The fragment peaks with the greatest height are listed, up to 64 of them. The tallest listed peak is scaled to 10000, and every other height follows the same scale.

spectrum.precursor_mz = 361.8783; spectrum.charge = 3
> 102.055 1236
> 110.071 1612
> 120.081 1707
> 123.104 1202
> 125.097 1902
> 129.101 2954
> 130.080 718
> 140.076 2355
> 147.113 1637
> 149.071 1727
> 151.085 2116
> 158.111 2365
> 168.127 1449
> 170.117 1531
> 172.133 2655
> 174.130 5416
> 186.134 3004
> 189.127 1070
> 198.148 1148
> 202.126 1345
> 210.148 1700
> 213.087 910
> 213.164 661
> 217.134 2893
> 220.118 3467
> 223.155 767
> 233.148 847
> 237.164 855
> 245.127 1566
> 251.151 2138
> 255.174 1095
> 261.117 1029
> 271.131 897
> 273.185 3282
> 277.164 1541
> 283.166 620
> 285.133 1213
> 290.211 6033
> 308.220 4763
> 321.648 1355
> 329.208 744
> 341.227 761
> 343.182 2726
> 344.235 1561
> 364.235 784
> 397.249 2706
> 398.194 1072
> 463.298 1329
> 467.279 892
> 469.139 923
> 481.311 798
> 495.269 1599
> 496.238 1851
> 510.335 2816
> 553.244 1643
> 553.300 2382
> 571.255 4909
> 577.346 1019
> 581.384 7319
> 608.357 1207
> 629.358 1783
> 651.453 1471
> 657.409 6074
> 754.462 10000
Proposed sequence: ETVPFLHLK (prob. 98%)
Mods: none | Calculated monoisotopic mass: 1082.6124 Da | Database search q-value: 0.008 | Observed mass: 1082.613 Da | Order not shown by the fragments: E1-V3, L6-L8
Identified fragments: y1 (147.11), y4 (510.34), y5 (657.41), y5^2+ (329.21), y6 (754.46), y1-H2O (129.10), b2-H2O (213.09), a1 (102.06), internal LHL (364.24), internal PFLH (495.27), internal PFLHL (608.36), Imm-H (110.07), Imm-F (120.08)

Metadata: The digesting enzyme was trypsin.